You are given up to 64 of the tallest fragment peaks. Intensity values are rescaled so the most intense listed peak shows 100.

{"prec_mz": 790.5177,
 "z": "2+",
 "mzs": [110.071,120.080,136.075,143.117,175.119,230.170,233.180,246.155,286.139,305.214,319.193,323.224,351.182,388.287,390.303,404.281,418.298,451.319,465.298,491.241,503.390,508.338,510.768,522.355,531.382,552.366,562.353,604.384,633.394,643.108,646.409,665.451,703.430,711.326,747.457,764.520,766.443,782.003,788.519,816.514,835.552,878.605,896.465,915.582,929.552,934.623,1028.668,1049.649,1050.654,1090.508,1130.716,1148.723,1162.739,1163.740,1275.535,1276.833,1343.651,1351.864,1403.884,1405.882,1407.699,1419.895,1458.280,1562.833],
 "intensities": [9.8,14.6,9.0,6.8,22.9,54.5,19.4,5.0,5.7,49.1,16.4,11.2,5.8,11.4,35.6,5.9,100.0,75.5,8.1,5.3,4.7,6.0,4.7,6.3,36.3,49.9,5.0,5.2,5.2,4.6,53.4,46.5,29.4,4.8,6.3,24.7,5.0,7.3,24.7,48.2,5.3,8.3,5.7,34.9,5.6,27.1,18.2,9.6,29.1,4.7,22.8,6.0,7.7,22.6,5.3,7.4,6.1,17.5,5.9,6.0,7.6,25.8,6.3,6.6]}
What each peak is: 286.139 [IDG internal] | 305.214 [intact tag] | 390.303 [a(1)] | 418.298 [b(1)] | 451.319 [y(1)] | 503.390 [a(2)] | 531.382 [b(2)] | 552.366 [y(2)] | 646.409 [b(3)] | 665.451 [y(3)] | 703.430 [b(4)] | 764.520 [y(4)] | 782.003 [precursor-NH3++] | 788.519 [a(5)] | 816.514 [b(5)] | 915.582 [b(6)] | 934.623 [y(6)] | 1028.668 [b(7)] | 1049.649 [y(7)] | 1162.739 [y(8)]
First choice: [TMTpro]-LIDGIVLTK[TMTpro], 0.99
Modifications: a TMTpro tag on the N-terminus and a TMTpro tag on K9 | Chemical formula: C61[13C]14H132N12[15N]4O19 | Theoretical neutral mass: 1579.0206 Da | Precursor error: +0.2 ppm | Explained intensity: 60% | Cleavages seen: 8 of 8 | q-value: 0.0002 | Source protein: Signal recognition particle receptor subunit alpha (Srpra, Q9DBG7) | Position in protein: 579-587 | Observed mass: 1579.021 Da | Stretches of unproven order: none

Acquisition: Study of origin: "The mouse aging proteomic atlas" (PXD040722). Sample organism: Mus musculus. Sample conditions: strain: C57BL/6J; genotype: wild type; mixed in run: ages 6, 15, 24 and 30 months. Enzymatic digestion was performed using trypsin. Spectra were acquired on Orbitrap Fusion Lumos.